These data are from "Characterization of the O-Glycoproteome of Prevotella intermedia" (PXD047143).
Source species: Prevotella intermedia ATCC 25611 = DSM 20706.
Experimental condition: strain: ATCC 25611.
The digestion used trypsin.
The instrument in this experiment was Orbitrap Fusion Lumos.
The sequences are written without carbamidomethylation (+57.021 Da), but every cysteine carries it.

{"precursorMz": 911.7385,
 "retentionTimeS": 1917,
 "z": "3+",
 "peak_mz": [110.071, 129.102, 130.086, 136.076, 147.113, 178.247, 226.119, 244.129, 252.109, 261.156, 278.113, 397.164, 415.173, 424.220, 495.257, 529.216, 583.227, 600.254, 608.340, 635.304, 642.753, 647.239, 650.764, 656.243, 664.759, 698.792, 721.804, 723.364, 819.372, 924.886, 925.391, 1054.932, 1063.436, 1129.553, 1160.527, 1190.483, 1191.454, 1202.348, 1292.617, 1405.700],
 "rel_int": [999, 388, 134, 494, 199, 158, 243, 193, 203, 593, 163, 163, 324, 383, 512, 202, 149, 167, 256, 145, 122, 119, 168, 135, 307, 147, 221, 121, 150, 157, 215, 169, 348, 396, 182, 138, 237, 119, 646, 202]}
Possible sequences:
* YNHNATENSCHLYGTTFDIAYNK (99%)
Formula: C119H169N33O40S
Theoretical neutral mass: 2732.1925 Da
Intensity explained: 79%
Backbone bonds with an ion: 14 of 22
Order taken from the database: Y1-N2, T6-C10, G14-F17
Assignments:
- 147.113: y1+
- 261.156: y2+
- 424.220: y3+
- 495.257: y4+
- 608.340: y5+
- 723.364: y6+
- 1129.553: y10+
- 1292.617: y11+
- 1405.700: y12+
- 819.372: y21+++
- 278.113: b2+
- 415.173: b3+
- 529.216: b4+
- 600.254: b5+
- 1191.454: b10+
- 664.759: b11++
- 1063.436: b18++
- 129.102: y1-H2O+
- 130.086: y1-NH3+
- 244.129: y2-NH3+
- 397.164: b3-H2O+
- 583.227: b5-NH3+
- 656.243: b11-NH3++
- 1054.932: b18-NH3++
- 252.109: internal-NH
- 110.071: Imm-H
- 136.076: Imm-Y